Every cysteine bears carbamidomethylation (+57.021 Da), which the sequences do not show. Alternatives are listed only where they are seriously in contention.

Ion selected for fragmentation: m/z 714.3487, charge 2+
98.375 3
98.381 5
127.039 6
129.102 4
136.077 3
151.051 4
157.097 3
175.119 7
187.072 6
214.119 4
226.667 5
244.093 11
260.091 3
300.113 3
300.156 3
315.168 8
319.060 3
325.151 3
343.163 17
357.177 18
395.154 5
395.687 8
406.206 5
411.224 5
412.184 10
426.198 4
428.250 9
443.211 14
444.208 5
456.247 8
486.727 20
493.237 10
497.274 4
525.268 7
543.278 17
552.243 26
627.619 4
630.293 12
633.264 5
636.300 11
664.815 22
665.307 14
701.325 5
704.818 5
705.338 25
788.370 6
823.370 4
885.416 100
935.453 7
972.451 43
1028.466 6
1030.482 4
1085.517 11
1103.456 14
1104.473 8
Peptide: VGGELSPSAHSSSGR
ID confidence: 99%
Mods: none
Matched intensity: 71%
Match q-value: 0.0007
Protein match: Basement membrane-specific heparan sulfate proteoglycan core protein (WBGene00099475, A0A8R1YA67)
Location: 839-853
Neutral mass: 1426.683 Da
Residues whose order the peaks leave open: S12-G14
Fragment matches:
98.375 3 ?
98.381 5 ?
127.039 6 ?
129.102 4 a2
136.077 3 ?
151.051 4 ?
157.097 3 b2
175.119 7 y1
187.072 6 internal-GE
214.119 4 b3
226.667 5 ?
244.093 11 internal-GGE
260.091 3 ?
300.113 3 ?
300.156 3 internal-GEL
315.168 8 a4
319.060 3 ?
325.151 3 b4-H2O
343.163 17 b4
357.177 18 internal-GGEL
395.154 5 ?
395.687 8 ?
406.206 5 y4
411.224 5 ?
412.184 10 ?
426.198 4 ?
428.250 9 a5
443.211 14 y9++
444.208 5 ?
456.247 8 b5
486.727 20 y10++
493.237 10 y5
497.274 4 ?
525.268 7 b6-H2O
543.278 17 b6
552.243 26 ?
627.619 4 ?
630.293 12 y6
633.264 5 ?
636.300 11 y13++
664.815 22 y14++
665.307 14 ?
701.325 5 y7
704.818 5 ?
705.338 25 parent-H2O++
788.370 6 y8
823.370 4 ?
885.416 100 y9
935.453 7 b10
972.451 43 y10
1028.466 6 ?
1030.482 4 ?
1085.517 11 y11
1103.456 14 ?
1104.473 8 ?

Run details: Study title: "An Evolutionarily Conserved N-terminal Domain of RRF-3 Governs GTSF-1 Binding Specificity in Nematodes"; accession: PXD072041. The study covers Caenorhabditis briggsae and Pristionchus pacificus. Recorded for this sample: material: whole animals (gravid adults); genotype: wild type; treatment: IgG control (rabbit IgG); time: adult; extract: immunoprecipitation. Proteolytic enzyme: trypsin. The mass spectrometer used was Q Exactive Plus, with HCD as the fragmentation method.